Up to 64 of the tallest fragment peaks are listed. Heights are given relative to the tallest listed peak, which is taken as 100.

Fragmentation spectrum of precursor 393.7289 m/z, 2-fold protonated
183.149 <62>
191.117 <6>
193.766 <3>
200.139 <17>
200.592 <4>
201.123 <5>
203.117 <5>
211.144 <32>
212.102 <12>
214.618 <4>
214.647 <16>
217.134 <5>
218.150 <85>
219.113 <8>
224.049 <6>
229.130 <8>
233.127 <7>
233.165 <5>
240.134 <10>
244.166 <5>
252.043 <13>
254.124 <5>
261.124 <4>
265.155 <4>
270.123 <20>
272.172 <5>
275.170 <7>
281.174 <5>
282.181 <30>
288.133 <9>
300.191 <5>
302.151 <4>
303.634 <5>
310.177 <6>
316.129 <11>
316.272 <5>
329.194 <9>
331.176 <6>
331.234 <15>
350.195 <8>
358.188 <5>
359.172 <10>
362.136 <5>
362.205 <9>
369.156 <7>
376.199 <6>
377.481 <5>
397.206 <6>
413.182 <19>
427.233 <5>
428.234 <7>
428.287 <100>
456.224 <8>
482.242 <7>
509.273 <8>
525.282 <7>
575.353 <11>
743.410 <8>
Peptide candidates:
* AT(-h2o)GFPIAK: 85%
Monoisotopic mass: 785.4436 Da; Mass error: -0.4 ppm; Intensity explained: 49%; Cleavages seen: 4 of 7; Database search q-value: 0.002; Protein: Carbamoyl-phosphate synthase, medium subunit (carB1, Q8KBW0); Location: 314-321; Observed mass: 785.443 Da
Fragment assignments: 200.139 = y2-H2O | 201.123 = y2-NH3 | 212.102 = b3 | 214.647 = y4++ | 218.150 = y2 | 270.123 = int(T(-h2o)GF-H2O) | 282.181 = int(PIA) | 288.133 = int(T(-h2o)GF) | 302.151 = int(GFP) | 331.176 = a4 | 331.234 = y3 | 359.172 = b4 | 428.287 = y4 | 456.224 = b5 | 575.353 = y5

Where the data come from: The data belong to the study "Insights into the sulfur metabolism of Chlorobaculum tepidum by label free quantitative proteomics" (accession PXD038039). The origin of the sample is Chlorobaculum tepidum TLS. Recorded for this sample: material: whole cell lysate; time: 40 hours post incubation. Cleaved with trypsin. Dissociation method: HCD.